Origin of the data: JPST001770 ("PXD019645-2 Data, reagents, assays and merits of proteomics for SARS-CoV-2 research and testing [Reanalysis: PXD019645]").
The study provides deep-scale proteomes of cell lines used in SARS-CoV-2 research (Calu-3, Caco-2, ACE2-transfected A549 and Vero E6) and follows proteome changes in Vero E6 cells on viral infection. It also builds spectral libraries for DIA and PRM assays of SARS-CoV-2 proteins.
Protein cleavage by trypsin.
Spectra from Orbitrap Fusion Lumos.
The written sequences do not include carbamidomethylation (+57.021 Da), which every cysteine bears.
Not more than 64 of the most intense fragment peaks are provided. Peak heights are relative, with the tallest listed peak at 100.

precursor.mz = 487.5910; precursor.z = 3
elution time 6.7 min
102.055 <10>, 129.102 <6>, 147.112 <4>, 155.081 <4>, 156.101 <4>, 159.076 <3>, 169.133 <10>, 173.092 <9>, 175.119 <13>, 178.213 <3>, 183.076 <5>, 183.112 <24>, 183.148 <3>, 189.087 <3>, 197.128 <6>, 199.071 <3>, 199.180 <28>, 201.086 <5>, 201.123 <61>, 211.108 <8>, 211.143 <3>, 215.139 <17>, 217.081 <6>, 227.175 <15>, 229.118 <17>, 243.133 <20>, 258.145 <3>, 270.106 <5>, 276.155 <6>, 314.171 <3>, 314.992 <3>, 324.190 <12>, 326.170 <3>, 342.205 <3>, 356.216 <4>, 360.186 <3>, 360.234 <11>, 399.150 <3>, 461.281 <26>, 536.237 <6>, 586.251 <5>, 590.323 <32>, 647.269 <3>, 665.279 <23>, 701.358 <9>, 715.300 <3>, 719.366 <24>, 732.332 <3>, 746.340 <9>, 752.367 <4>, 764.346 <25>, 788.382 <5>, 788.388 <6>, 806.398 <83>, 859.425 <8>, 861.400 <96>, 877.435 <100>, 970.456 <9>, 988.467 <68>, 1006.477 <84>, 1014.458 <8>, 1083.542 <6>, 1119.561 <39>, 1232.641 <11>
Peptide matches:
1. EVLLEASEETGKR | 99%
PTMs: none
Molecular formula: C61H105N17O24
Theoretical neutral mass: 1459.7518 Da
Precursor mass error: -0.5 ppm
Explained intensity: 72%
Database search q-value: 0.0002
Peak annotations: 175.119 is y1 +R, 360.234 is y3 +GK, 461.281 is y4 +T, 590.323 is y5 +E, 719.366 is y6 +E, 360.186 is y6++, 806.398 is y7 +S, 877.435 is y8 +A, 1006.477 is y9 +E, 1119.561 is y10 +L, 1232.641 is y11 +L, 229.118 is b2 +EV, 342.205 is b3 +L, 701.358 is y6-H2O, 788.388 is y7-H2O, 859.425 is y8-H2O, 988.467 is y9-H2O, 211.108 is b2-H2O, 324.190 is b3-H2O, 102.055 is a1, 201.123 is a2, 159.076 is internal AS, 173.092 is internal EA-CO, 183.076 is internal EA-H2O, 189.087 is internal SE-CO, 199.071 is internal SE-H2O, 199.180 is internal LL-CO, 201.086 is internal EA, 215.139 is internal LE-CO, 217.081 is internal SE, 227.175 is internal LL, 243.133 is internal LE, 314.171 is internal LEA, 356.216 is internal LLE